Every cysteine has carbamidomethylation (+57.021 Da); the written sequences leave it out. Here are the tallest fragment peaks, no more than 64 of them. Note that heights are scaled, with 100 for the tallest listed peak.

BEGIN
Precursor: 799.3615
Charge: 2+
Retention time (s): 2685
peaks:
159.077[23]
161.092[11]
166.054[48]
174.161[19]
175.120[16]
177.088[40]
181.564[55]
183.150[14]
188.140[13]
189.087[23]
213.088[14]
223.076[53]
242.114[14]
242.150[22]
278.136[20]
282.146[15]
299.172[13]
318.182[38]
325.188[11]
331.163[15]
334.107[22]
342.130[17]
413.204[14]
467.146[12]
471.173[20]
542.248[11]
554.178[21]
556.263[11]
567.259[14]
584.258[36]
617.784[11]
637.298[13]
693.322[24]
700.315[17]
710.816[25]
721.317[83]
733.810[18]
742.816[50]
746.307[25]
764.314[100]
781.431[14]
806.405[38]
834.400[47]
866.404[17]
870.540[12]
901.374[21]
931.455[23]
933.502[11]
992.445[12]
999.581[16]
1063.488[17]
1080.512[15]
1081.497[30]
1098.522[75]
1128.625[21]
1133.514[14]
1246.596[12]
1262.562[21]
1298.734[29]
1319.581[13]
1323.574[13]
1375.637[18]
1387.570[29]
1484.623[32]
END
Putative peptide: IPDEELHPLSDEGM[Oxidation]
Estimated confidence: 0.99
Modifications: oxidation on M14; Formula: C67H104N16O27S; Theoretical neutral mass: 1596.6978 Da; Mass error: +6.7 ppm; Explained intensity: 54%; Bonds covered: 11 of 13; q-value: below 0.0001; Residues whose order the peaks leave open: D3-E5
Peaks accounted for:
y7	764.314
internal-PDEELH	721.317
y2	223.076
y13^2+	742.816
y1	166.054
b7	834.400
a7	806.405
b5	584.258
y13	1484.623
y12	1387.570
y13-64^2+	710.816
y7-18	746.307
y2-64	159.077
b8	931.455
y3-18	334.107
y8	901.374
y5	554.178
internal-PDEE	471.173
b12	1375.637
y13-18^2+	733.810
y7-64	700.315
internal-PDE	342.130
internal-PLSD	413.204
a2	183.150
y12-64	1323.574
b11	1246.596
y4	467.146
a5	556.263
internal-PLSDE	542.248

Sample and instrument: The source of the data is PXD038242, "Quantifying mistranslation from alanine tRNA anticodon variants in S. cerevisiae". The sample originates from Saccharomyces cerevisiae. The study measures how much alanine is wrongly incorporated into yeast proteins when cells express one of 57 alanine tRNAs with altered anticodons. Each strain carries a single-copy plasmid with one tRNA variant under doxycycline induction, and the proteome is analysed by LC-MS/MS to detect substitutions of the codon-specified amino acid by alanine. The sample: material: cells; medium: medium lacking leucine and uracil. Protease: trypsin. Instrument: Orbitrap Eclipse (fragmentation by HCD).